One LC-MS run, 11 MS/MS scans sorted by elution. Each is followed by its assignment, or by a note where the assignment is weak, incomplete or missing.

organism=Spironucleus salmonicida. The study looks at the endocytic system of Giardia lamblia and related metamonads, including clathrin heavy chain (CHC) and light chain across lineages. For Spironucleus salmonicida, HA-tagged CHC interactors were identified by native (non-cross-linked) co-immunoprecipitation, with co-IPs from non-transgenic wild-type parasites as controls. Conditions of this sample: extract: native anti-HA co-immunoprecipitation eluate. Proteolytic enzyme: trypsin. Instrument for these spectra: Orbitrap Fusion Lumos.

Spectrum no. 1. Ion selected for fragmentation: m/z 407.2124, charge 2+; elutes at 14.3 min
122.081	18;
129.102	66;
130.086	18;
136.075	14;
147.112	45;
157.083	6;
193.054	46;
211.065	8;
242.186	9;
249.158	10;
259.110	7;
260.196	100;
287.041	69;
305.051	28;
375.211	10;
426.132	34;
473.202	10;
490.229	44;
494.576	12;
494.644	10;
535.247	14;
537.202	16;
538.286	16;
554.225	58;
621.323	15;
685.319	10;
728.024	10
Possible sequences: unassigned

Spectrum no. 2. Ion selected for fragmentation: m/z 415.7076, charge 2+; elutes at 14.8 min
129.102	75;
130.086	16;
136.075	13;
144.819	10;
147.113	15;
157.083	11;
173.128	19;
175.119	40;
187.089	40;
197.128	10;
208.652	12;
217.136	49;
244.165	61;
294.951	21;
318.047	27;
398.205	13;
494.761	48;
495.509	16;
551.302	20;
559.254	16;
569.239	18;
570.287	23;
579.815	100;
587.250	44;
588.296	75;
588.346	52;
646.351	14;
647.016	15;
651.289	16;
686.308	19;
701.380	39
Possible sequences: no peptide assigned

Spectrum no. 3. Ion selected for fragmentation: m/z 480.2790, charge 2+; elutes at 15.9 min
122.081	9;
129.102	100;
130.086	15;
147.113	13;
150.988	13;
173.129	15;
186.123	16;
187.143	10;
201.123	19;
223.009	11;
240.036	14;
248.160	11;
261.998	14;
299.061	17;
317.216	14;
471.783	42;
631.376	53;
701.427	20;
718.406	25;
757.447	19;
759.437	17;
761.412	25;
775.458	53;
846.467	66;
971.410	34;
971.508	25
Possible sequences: {"LSQSVQVAK": "95%"}
Interpreted peaks:
* 129.102 = y(1)-18
* 846.467 = y(8)
* 631.376 = y(6)
* 201.123 = b(2)
* 759.437 = y(7)
* 173.129 = a(2)
* 130.086 = y(1)-17
* 317.216 = y(3)
* 147.113 = y(1)

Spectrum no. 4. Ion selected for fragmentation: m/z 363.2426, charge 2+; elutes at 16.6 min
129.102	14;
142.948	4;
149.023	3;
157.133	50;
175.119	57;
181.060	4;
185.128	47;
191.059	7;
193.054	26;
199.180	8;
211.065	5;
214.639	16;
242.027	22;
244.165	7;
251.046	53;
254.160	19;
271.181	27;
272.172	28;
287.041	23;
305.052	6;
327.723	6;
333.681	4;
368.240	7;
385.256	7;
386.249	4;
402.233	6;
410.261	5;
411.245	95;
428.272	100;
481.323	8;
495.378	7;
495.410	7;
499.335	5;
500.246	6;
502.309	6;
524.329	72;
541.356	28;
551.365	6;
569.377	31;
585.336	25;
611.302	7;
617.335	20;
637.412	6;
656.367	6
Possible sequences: unknown

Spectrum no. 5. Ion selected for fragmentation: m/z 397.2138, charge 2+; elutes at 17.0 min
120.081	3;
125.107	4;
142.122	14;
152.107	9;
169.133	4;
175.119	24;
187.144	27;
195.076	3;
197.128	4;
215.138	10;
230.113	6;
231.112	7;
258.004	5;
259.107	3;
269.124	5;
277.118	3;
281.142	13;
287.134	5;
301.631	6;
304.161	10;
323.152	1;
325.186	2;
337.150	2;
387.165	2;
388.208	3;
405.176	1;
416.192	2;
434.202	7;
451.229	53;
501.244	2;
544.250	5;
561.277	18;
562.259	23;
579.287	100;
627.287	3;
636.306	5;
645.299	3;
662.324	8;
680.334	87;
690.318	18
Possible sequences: {"LTAGFER": "55%"}
Interpreted peaks:
* 579.287 = y(5)
* 680.334 = y(6)
* 451.229 = y(3)
* 187.144 = a(2)
* 175.119 = y(1)
* 562.259 = y(5)-17
* 561.277 = y(5)-18
* 281.142 = y(5)-18^2+
* 304.161 = y(2)
* 215.138 = b(2)
* 662.324 = y(6)-18
* 434.202 = y(3)-17
* 230.113 = int. TAG
* 287.134 = y(2)-17
* 197.128 = b(2)-18
* 120.081 = imm F
* 259.107 = int. FE-18
* 277.118 = int. FE
* 388.208 = parent-18^2+
* 325.186 = b(4)-18
* 405.176 = int. AGFE

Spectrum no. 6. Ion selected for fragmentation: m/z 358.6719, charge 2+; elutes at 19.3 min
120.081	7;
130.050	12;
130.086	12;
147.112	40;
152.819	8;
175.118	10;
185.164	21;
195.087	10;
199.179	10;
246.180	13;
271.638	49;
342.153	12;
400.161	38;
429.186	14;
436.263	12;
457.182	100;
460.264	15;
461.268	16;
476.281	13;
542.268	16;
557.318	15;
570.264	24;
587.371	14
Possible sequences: none found

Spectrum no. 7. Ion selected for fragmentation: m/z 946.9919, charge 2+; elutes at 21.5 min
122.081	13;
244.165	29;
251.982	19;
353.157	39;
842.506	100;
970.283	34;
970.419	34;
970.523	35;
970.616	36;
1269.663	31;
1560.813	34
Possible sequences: {"TNHIASPTEIQDQTIPK": "60%"}
Interpreted peaks:
* 353.157 = b(3)
* 1269.663 = y(11)
* 244.165 = y(2)

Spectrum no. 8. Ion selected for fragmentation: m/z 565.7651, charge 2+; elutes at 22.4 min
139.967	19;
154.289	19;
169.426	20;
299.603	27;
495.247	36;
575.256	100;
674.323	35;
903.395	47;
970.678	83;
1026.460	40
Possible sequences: {"NLNDVGAFGSH": "90%"}
Interpreted peaks:
* 575.256 = y(6)
* 903.395 = y(9)
* 674.323 = y(7)

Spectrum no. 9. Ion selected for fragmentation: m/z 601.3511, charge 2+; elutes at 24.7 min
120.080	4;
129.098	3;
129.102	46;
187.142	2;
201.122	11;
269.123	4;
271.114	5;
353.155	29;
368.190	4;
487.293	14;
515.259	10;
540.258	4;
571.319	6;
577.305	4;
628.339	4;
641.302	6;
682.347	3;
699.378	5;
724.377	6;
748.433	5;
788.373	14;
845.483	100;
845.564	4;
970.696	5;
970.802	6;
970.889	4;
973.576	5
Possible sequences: unidentified

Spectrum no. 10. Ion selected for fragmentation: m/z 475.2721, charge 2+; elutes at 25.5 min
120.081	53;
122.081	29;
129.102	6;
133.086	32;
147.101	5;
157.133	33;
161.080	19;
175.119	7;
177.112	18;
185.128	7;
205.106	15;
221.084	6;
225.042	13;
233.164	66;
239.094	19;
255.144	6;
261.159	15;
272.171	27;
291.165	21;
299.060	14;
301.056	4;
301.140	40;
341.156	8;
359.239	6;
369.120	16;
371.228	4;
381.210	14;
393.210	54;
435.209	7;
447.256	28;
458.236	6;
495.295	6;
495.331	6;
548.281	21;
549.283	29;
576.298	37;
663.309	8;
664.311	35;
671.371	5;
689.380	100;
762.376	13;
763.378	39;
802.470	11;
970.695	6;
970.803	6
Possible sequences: {"FILEGVGSK": "90%"}
Interpreted peaks:
* 689.380 = y(7)
* 233.164 = a(2)
* 120.081 = imm F
* 576.298 = y(6)
* 447.256 = y(5)
* 291.165 = y(3)
* 261.159 = b(2)
* 802.470 = y(8)
* 129.102 = y(1)-18
* 671.371 = y(7)-18

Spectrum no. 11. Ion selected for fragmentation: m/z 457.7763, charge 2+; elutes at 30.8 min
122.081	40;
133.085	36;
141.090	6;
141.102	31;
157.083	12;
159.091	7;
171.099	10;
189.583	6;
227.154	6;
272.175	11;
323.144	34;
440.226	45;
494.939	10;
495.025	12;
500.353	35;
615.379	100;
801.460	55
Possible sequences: {"IWDVILR": "80%"}
Interpreted peaks:
* 615.379 = y(5)
* 801.460 = y(6)
* 500.353 = y(4)
* 272.175 = a(2)
* 159.091 = imm W